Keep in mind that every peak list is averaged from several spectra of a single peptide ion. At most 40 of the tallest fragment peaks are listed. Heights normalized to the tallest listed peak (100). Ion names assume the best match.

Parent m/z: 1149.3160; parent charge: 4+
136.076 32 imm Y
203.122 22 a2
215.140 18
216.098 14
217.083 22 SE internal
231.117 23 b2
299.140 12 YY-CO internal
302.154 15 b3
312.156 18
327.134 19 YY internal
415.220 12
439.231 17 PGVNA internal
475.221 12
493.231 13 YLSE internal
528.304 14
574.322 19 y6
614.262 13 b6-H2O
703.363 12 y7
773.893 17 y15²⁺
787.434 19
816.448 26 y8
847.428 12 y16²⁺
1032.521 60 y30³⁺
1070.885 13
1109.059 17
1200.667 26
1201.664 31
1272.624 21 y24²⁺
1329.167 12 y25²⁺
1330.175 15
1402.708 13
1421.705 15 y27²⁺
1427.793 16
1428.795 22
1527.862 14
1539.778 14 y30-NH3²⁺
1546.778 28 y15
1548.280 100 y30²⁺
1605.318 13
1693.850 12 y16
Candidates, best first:
* VMAENSVYYLSEIPGVNAIMFGHAHAVFPGKDFADIEGADIAK, probability 90%
Chemical formula: C209H313N51O62S2 | Calculated monoisotopic mass: 4593.2349 Da | Share of listed intensity explained: 65% | Taxon: Escherichia coli | Stretches of unproven order: V1-M2, E4-I13, P14-V16, N17-A18, M20-V27, P29-D35, G38-K43

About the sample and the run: The origin of the sample is Escherichia coli. Tandem mass spectra were obtained by HCD.